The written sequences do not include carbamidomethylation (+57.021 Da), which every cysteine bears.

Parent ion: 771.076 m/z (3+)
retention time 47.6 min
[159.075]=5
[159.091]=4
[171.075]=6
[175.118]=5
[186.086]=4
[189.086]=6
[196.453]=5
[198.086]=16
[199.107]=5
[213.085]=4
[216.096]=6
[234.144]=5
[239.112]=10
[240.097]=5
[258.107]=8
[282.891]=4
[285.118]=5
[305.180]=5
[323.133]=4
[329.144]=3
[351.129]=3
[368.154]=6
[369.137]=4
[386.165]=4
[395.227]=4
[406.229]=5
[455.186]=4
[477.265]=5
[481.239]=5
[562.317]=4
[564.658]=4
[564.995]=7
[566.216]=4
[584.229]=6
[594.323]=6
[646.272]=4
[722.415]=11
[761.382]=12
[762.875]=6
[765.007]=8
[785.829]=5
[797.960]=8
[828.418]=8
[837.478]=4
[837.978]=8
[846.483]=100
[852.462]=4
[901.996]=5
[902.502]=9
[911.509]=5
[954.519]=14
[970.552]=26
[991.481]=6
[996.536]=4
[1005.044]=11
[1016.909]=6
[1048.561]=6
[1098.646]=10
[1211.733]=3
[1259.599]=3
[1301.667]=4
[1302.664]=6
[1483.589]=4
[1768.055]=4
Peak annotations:
234.144 y2 +SK
305.180 y3 +A
406.229 y4 +T
477.265 y5 +A
970.552 y10
1098.646 y11 +K
1211.733 y12 +I
797.960 y16^2+
846.483 y17^2+ +P
954.519 y19^2+ +SE
1005.044 y20^2+ +T
1048.561 y21^2+ +S
216.096 b3 +GSA
837.478 y17-H2O^2+
837.978 y17-NH3^2+
901.996 y18-H2O^2+
996.536 y20-NH3^2+
198.086 b3-H2O
285.118 b4-H2O
386.165 b5-H2O
761.382 b16-H2O^2+
159.075 int SA
171.075 int ST-H2O
186.086 int AN
189.086 int ST
199.107 int PT
395.227 int PTPV
481.239 int PPTAN
594.323 int PPTANI
902.502 y18-H2O^2+ 13C
Sequence: GSASTSEPPTANIKPTPVVATASK, secure
Modifications: none | Chemical formula: C99H167N27O36 | Protein match: Nucleoprotein TPR (TPR, A0A671WMD6)

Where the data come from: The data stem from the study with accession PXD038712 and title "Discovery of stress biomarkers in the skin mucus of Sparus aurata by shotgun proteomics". The sample was sourced from Sparus aurata. Recorded for this sample: material: skin mucus; treatment: hypoxia. Digestion: trypsin. Source instrument: Q Exactive.